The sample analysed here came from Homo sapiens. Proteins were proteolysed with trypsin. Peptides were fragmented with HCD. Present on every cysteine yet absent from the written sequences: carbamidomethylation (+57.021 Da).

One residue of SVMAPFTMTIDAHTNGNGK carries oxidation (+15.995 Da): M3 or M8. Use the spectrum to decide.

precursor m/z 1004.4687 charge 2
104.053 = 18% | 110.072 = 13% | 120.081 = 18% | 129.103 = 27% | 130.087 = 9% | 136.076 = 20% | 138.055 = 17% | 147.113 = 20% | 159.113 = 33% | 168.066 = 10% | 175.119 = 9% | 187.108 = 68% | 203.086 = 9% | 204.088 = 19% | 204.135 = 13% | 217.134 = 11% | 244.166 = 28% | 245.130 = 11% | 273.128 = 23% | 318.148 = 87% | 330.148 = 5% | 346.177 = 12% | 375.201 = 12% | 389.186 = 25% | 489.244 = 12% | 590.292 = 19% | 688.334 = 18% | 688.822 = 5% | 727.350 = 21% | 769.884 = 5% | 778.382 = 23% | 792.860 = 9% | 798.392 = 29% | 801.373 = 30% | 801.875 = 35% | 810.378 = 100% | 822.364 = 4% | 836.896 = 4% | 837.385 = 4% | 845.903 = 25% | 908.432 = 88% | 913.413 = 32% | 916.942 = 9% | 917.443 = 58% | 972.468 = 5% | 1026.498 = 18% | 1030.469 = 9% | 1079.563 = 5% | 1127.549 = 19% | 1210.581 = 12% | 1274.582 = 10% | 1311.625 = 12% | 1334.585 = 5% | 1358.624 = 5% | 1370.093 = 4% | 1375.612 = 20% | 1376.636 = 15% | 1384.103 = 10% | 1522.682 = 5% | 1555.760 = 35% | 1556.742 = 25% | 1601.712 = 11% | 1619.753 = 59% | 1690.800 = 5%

Modified at M8: SVMAPFTM(ox)TIDAHTNGNGK. The assignment to M8 agrees with b3 at 318.148, y15 2+ at 810.378 and y15 at 1619.753, while the assignment to M3 does not.

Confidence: high, 99%
Fragment assignments:
104.053	Imm-M
110.072	Imm-H
120.081	Imm-F
129.103	y1-H2O
130.087	y1-NH3
147.113	y1
159.113	a2
187.108	b2
203.086	internal-MA
204.135	y2
217.134	internal-PF-CO
245.130	internal-PF
318.148	b3
346.177	internal-PFT
375.201	y4
389.186	b4
489.244	y5
590.292	y6
727.350	y7
778.382	y15-CH4SO 2+
798.392	y8
801.373	y15-H2O 2+
801.875	y15-NH3 2+
810.378	y15 2+
836.896	y16-H2O 2+
837.385	y16-NH3 2+
845.903	y16 2+
913.413	y9
972.468	precursor-CH4SO 2+
1026.498	y10
1127.549	y11
1210.581	y12-CH4SO
1274.582	y12
1311.625	y13-CH4SO
1522.682	y14
1555.760	y15-CH4SO
1619.753	y15
1690.800	y16